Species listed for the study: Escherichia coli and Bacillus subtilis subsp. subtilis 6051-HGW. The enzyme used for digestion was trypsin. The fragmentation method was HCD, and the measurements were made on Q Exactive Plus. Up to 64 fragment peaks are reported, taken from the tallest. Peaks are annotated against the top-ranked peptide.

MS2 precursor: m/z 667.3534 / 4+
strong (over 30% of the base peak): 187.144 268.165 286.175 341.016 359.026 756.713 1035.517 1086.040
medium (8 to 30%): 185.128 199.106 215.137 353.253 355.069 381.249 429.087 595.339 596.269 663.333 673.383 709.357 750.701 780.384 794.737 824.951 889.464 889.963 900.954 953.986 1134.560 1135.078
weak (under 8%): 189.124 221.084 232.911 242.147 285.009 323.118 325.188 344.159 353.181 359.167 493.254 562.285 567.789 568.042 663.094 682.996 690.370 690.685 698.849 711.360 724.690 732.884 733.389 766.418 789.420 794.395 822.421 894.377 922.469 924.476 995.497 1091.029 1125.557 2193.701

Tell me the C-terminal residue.
The residue is lysine (K).

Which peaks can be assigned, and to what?
562.285 [y6], 690.370 [y7], 922.469 [y9], 732.884 [y14^2], 789.420 [y15^2], 824.951 [y16^2], 953.986 [y18^2], 1035.517 [y19^2], 690.685 [y19^3], 1086.040 [y20^2], 1134.560 [y21^2], 756.713 [y21^3], 185.128 [b2], 286.175 [b3], 889.464 [b8], 1125.557 [y21-18^2], 268.165 [b3-18], 381.249 [b4-18], 663.094 [p-17^4], 187.144 [internal TL-28], 199.106 [internal PT], 215.137 [internal TL], 733.389 [y14^2 M+1]

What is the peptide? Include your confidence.
LATLPTYEEAIARLMATMKEASAGK
Estimated confidence: 0.99
Could also be: n/a

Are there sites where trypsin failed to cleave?
The sequence shows 2: after R13 and K19.

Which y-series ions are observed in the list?
y6, y7, y9, y14, y15, y16, y18, y19, y20 and y21.

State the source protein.
Large ribosomal subunit protein uL10 (rplJ, P0A7J5, Escherichia coli), residues 126 to 150.

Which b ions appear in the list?
b2, b3 and b8.